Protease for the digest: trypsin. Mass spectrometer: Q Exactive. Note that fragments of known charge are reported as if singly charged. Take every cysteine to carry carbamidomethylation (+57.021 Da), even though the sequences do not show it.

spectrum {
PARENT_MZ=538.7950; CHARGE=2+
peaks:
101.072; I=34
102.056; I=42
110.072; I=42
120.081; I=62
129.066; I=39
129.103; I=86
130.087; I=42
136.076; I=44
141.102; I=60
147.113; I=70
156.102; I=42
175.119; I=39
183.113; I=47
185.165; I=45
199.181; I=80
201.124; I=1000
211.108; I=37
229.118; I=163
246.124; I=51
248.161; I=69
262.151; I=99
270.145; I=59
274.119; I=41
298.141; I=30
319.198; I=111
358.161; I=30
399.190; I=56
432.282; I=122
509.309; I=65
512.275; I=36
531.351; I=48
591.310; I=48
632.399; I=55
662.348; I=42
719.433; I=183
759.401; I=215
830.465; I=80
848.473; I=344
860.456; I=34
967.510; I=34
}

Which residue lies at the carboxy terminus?
Lysine (K)

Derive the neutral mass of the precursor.
The m/z less the proton mass (1.00728), all multiplied by 2, is 1075.575 Da.

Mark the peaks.
- E immonium, 102.056
- y1-H2O+, 129.103
- y1-NH3+, 130.087
- y1+, 147.113
- a2+, 201.124
- b2-H2O+, 211.108
- b2+, 229.118
- y2+, 248.161
- y3+, 319.198
- b3+, 358.161
- y4+, 432.282
- y5+, 531.351
- y6+, 632.399
- y7+, 719.433
- y8-H2O+, 830.465
- y8+, 848.473

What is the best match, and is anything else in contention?
DIESTVLATK - 99%

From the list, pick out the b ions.
b2 and b3.